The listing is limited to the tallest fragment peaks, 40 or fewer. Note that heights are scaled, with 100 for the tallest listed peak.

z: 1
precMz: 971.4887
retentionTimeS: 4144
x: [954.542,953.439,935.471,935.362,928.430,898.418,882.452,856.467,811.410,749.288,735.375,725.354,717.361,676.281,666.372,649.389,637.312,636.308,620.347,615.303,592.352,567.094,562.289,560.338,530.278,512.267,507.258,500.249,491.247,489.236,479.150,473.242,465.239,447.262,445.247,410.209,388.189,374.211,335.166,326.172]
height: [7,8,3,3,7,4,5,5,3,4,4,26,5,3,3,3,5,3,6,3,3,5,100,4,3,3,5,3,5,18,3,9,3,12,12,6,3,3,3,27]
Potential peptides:
1. FVYPLDFA: high, 99%
Modifications: none
Molecular formula: C50H66N8O12
Mass error: +1.4 ppm
Matched intensity: 65%
Bonds covered: 6 of 7
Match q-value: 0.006
Fragment ions:
y5+ 562.29
PLD internal 326.17
y6+ 725.35
YPLD internal 489.24
PLDF internal 473.24
b3+ 410.21
b5+ 620.35
b6-H2O+ 717.36
b4+ 507.26
b7+ 882.45
b6+ 735.38
y4+ 465.24
YPL internal 374.21
a5+ 592.35

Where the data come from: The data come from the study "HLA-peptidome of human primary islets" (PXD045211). The sample under study is from Homo sapiens. Experimental condition: material: pancreatic islets; clinical group: non-diabetic donor; treatment: none (untreated); extract: HLA class I-bound peptides (W6/32 immunoprecipitation). Peptides analyzed as is, no protease digest. Mass spectrometer: timsTOF SCP.